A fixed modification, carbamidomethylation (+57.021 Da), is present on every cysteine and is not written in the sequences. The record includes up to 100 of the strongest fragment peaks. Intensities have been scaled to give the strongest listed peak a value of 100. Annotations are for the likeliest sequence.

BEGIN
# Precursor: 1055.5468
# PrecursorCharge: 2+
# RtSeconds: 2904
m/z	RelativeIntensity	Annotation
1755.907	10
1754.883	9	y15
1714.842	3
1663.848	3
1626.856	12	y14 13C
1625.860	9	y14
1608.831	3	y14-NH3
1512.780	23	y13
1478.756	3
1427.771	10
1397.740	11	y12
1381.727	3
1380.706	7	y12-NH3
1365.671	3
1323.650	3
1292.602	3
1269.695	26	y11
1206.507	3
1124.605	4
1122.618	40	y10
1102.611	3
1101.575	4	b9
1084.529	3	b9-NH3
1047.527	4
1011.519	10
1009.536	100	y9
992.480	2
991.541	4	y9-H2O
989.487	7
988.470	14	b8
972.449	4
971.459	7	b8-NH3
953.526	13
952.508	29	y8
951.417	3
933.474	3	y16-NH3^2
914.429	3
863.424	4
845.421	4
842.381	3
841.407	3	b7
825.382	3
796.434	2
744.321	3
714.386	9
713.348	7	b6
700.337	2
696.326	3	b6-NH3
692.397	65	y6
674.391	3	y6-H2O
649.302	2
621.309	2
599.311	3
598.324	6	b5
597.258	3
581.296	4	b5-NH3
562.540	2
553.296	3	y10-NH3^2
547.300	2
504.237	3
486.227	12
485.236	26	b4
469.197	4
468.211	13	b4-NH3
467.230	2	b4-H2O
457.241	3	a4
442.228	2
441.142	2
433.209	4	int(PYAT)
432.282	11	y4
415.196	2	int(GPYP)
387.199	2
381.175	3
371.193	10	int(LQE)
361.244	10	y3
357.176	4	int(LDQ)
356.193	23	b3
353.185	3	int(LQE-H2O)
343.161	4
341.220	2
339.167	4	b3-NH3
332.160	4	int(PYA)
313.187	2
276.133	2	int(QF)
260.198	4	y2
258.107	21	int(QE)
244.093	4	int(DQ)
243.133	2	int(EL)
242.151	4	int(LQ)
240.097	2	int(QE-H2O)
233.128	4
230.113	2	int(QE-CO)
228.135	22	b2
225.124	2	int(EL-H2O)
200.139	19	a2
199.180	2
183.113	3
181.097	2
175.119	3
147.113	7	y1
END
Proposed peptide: NLQELDQFLGPYPYATLK [secure]
PTMs: none | Formula: C99H148N22O29 | Calculated mass: 2109.0783 Da | Precursor mass error: +0.4 ppm | Matched intensity: 76% | Backbone bonds with an ion: 14 of 17 | From protein: Protein AAR2 homolog (AAR2, Q9Y312) | Protein positions: 114-131 | Neutral mass: 2109.079 Da

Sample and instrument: Sample organism: Homo sapiens. Conditions of this sample: run type: fraction series; strain: Hep3B; material: cells; health: hepatocellular carcinoma; method: Q Exactive, data-dependent LC-MS/MS; fraction: fraction 12. Fragmentation | HCD.